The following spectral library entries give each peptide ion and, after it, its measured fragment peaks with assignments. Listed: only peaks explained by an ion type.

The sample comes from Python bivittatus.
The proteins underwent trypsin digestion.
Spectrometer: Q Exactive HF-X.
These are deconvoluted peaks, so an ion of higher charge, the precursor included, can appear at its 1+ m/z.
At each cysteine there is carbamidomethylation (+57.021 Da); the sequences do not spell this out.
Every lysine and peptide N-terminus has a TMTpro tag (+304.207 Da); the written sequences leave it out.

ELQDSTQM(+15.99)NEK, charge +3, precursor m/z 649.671
212.103 = 5.3 "int TQ-H2O"
230.114 = 7.6 "int TQ"
242.150 = 3.0 "int LQ"
244.093 = 11.6 "int QD"
262.086 = 8.4 "int M(+15.99)N"
305.214 = 22.7 "tag ion"
357.177 = 4.7 "int LQD"
373.118 = 5.1 "int M(+15.99)NE-H2O"
391.128 = 3.8 "int M(+15.99)NE"
406.263 = 4.5 "a1"
412.711 = 3.6 "y4-NH3^2+"
421.224 = 2.9 "y4^2+"
434.257 = 60.3 "b1"
451.320 = 100.0 "y1"
519.347 = 4.7 "a2"
529.331 = 4.7 "b2-H2O"
547.342 = 58.0 "b2"
562.352 = 14.9 "y2-H2O"
580.363 = 45.3 "y2"
647.404 = 3.6 "a3"
675.400 = 58.3 "b3"
677.380 = 11.7 "y3-NH3"
694.406 = 47.1 "y3"
773.400 = 3.2 "b4-NH3"
777.443 = 20.6 "y4-CH4SO"
790.427 = 84.6 "b4"
824.414 = 3.9 "y4-NH3"
841.441 = 14.6 "y4"
849.464 = 5.2 "a5"
859.448 = 20.6 "b5-H2O"
877.460 = 27.1 "b5"
950.512 = 5.4 "a6"
951.489 = 8.5 "y5-H2O"
952.474 = 3.2 "y5-NH3"
960.495 = 26.3 "b6-H2O"
978.507 = 15.2 "b6"
1070.545 = 5.7 "y6"
1088.554 = 4.2 "b7-H2O"
1106.566 = 7.9 "b7"
1189.604 = 6.5 "b8-CH4SO"
1235.589 = 3.3 "b8-H2O"
1253.602 = 3.1 "b8"
Match confidence: 99%

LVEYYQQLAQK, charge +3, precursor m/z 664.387
136.076 = 100.0 "imm(Y)"
157.134 = 2.1 "int LA-CO"
185.129 = 1.4 "int LA"
200.103 = 1.6 "int AQ"
214.155 = 3.2 "int QL-CO"
242.150 = 2.6 "int QL"
257.124 = 9.4 "int QQ"
292.129 = 16.2 "int YQ"
299.139 = 4.7 "int YY-CO"
305.214 = 9.0 "tag ion"
313.187 = 1.9 "int QLA"
327.134 = 2.5 "int YY"
390.304 = 5.0 "a1"
418.299 = 16.6 "b1"
420.188 = 2.8 "int YQQ"
451.320 = 46.5 "y1"
455.193 = 1.8 "int YYQ"
489.371 = 1.1 "a2"
517.367 = 17.6 "b2"
561.368 = 7.4 "y2-H2O"
562.352 = 16.1 "y2-NH3"
579.379 = 30.0 "y2"
618.415 = 3.5 "a3"
633.389 = 2.1 "y3-NH3"
646.410 = 68.4 "b3"
650.416 = 44.1 "y3"
746.475 = 1.0 "y4-NH3"
763.501 = 12.7 "y4"
781.478 = 11.6 "a4"
809.473 = 93.1 "b4"
874.531 = 2.8 "y5-NH3"
891.559 = 3.5 "y5"
944.542 = 7.5 "a5"
954.523 = 1.4 "b5-H2O"
972.536 = 37.6 "b5"
1072.600 = 1.9 "a6"
1100.595 = 14.0 "b6"
1211.628 = 1.6 "b7-NH3"
1228.653 = 10.2 "b7"
1341.738 = 2.6 "b8"
Match confidence: 99%

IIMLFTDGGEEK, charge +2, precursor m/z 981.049
120.081 = 19.2 "imm(F)"
244.094 = 2.6 "int GGE"
245.132 = 2.6 "int IM"
305.214 = 39.6 "tag ion"
390.304 = 34.5 "a1"
418.299 = 91.0 "b1"
451.320 = 61.4 "y1"
503.389 = 3.7 "a2"
531.383 = 57.2 "b2"
562.354 = 2.7 "y2-H2O"
580.362 = 22.6 "y2"
634.432 = 5.7 "a3"
662.423 = 57.0 "b3"
709.407 = 2.6 "y3"
747.512 = 6.3 "a4"
766.427 = 11.5 "y4"
775.507 = 46.3 "b4"
805.442 = 3.1 "y5-H2O"
823.448 = 83.3 "y5"
894.585 = 4.6 "a5"
920.467 = 2.1 "y6-H2O"
922.576 = 24.2 "b5"
938.475 = 45.5 "y6"
972.045 = 6.5 "precursor-H2O^2+"
1005.615 = 2.6 "b6-H2O"
1021.516 = 4.5 "y7-H2O"
1023.623 = 15.6 "b6"
1039.523 = 32.2 "y7"
1138.651 = 30.0 "b7"
1168.590 = 2.5 "y8-H2O"
1186.590 = 33.2 "y8"
1252.698 = 2.3 "b9"
1281.670 = 2.2 "y9-H2O"
1299.678 = 20.1 "y9"
1381.741 = 3.2 "b10"
1412.708 = 2.2 "y10-H2O"
1430.715 = 11.9 "y10"
1510.786 = 4.7 "b11"
1543.802 = 19.5 "y11"
1961.097 = 100.0 "precursor"
Match confidence: 99%

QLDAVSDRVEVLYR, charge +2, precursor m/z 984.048
175.119 = 49.2 "y1"
305.214 = 12.6 "tag ion"
433.273 = 25.9 "b1"
550.335 = 29.1 "y4"
661.384 = 70.7 "b3"
778.445 = 18.8 "y6"
918.523 = 11.7 "b6"
934.547 = 21.4 "y7"
975.543 = 80.9 "precursor-NH3^2+"
1033.548 = 46.5 "b7"
1306.711 = 100.0 "y11"
1417.762 = 27.3 "b10"
1629.912 = 13.1 "b12"
Match confidence: 99%

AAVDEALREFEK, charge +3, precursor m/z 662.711
120.081 = 11.1 "imm(F)"
305.214 = 12.7 "tag ion"
348.257 = 2.5 "a1"
376.251 = 7.0 "b1"
447.289 = 5.6 "b2"
451.320 = 30.0 "y1"
546.357 = 4.1 "b3"
562.352 = 1.5 "y2-H2O"
580.362 = 6.4 "y2"
630.346 = 1.2 "b9^2+"
727.432 = 4.3 "y3"
790.427 = 7.4 "b5"
838.464 = 1.3 "y4-H2O"
856.474 = 5.5 "y4"
861.465 = 6.3 "b6"
974.548 = 1.3 "b7"
995.546 = 3.3 "y5-NH3"
1130.647 = 4.4 "b8"
1196.696 = 9.3 "y7"
1325.736 = 1.1 "y8"
1440.765 = 2.4 "y9"
1535.798 = 3.9 "b11"
1610.868 = 4.2 "y11"
1986.112 = 100.0 "precursor"
Match confidence: 99%